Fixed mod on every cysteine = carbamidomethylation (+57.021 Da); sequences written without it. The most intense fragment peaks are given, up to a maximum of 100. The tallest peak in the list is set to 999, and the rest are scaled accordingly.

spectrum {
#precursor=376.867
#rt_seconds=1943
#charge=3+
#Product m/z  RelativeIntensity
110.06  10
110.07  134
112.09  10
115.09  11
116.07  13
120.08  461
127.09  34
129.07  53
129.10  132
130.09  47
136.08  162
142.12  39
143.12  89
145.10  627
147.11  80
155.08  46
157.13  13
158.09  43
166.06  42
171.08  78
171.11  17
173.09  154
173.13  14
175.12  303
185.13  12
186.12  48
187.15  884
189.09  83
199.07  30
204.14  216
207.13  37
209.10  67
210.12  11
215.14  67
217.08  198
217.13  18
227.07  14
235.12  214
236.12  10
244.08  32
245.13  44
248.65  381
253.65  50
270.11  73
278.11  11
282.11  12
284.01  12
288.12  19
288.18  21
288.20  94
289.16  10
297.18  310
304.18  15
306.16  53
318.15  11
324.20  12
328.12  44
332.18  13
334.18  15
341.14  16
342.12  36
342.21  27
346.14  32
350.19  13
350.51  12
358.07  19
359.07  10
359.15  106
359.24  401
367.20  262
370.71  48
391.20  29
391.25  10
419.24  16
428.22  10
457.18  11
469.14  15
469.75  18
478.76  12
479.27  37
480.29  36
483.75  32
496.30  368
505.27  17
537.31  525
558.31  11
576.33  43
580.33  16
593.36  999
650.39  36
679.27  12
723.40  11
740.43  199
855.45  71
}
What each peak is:
175.12  y(1)
288.20  y(2)
359.24  y(3)
496.30  y(4)
248.65  y(4)++
593.36  y(5)
297.18  y(5)++
740.43  y(6)
370.71  y(6)++
855.45  y(7)
428.22  y(7)++
478.76  y(8)++
173.09  b(2)
158.09  y(1)-NH3
342.21  y(3)-NH3
479.27  y(4)-NH3
576.33  y(5)-NH3
723.40  y(6)-NH3
469.75  y(8)-H2O++
505.27  y(9)-H2O++
155.08  b(2)-H2O
145.10  a(2)
157.13  internal-AI-CO
185.13  internal-AI
189.09  internal-TD-CO
199.07  internal-TD-H2O
207.13  internal-PH-CO
209.10  internal-HA
217.08  internal-TD
217.13  internal-FP-CO
235.12  internal-PH
245.13  internal-FP
270.11  internal-ATD-H2O
288.12  internal-ATD
306.16  internal-PHA
419.24  internal-PHAI
110.07  imm. H
112.09  imm. R-NH3
120.08  imm. F
Top hit: TATDFPHAIR, almost certain
Elemental formula: C50H77N15O15 | Theoretical neutral mass: 1127.5724 Da | Explained intensity: 62% | Backbone bonds with an ion: 8 of 9 | Protein: Aminopeptidase O (AOPEP, Q8N6M6) | Protein positions: 236-245

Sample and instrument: The sample analysed here came from Homo sapiens. The fragmentation method was HCD.